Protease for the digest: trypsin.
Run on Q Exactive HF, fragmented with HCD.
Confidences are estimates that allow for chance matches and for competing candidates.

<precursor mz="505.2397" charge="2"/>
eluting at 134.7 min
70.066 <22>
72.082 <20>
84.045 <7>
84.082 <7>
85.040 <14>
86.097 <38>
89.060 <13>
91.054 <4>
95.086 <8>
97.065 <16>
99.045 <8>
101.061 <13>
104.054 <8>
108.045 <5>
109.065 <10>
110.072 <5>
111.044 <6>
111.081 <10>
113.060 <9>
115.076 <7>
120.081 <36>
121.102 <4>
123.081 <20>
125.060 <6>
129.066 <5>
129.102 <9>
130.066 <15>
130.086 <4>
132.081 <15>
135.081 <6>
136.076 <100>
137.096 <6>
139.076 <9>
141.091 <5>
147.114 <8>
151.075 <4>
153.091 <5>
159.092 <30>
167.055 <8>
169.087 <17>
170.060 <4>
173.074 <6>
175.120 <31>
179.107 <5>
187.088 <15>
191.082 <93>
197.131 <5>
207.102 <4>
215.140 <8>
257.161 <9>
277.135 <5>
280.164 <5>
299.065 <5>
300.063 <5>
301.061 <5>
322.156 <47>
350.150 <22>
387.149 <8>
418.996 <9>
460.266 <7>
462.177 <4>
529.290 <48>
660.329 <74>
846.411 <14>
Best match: YWMS[Dehydrated]WVR
ID confidence: 90%
Molecular formula: C50H64N12O9S
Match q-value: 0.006
Protein: Immunoglobulin heavy variable 3-7 (IGHV3-7, P01780)
Order not shown by the fragments: W5-V6
Peaks accounted for:
70.066 <22> n/a
72.082 <20> imm V
84.045 <7> n/a
84.082 <7> n/a
85.040 <14> n/a
86.097 <38> n/a
89.060 <13> n/a
91.054 <4> n/a
95.086 <8> n/a
97.065 <16> n/a
99.045 <8> n/a
101.061 <13> n/a
104.054 <8> imm M
108.045 <5> n/a
109.065 <10> n/a
110.072 <5> n/a
111.044 <6> n/a
111.081 <10> n/a
113.060 <9> n/a
115.076 <7> n/a
120.081 <36> n/a
121.102 <4> n/a
123.081 <20> n/a
125.060 <6> n/a
129.066 <5> n/a
129.102 <9> n/a
130.066 <15> n/a
130.086 <4> n/a
132.081 <15> n/a
135.081 <6> n/a
136.076 <100> imm Y
137.096 <6> n/a
139.076 <9> n/a
141.091 <5> n/a
147.114 <8> n/a
151.075 <4> n/a
153.091 <5> n/a
159.092 <30> imm W
167.055 <8> n/a
169.087 <17> n/a
170.060 <4> n/a
173.074 <6> n/a
175.120 <31> y1
179.107 <5> n/a
187.088 <15> n/a
191.082 <93> n/a
197.131 <5> n/a
207.102 <4> n/a
215.140 <8> n/a
257.161 <9> y2-NH3
277.135 <5> n/a
280.164 <5> n/a
299.065 <5> n/a
300.063 <5> n/a
301.061 <5> n/a
322.156 <47> a2
350.150 <22> b2
387.149 <8> int. WMS[Dehydrated]
418.996 <9> n/a
460.266 <7> y3
462.177 <4> n/a
529.290 <48> y4
660.329 <74> y5
846.411 <14> y6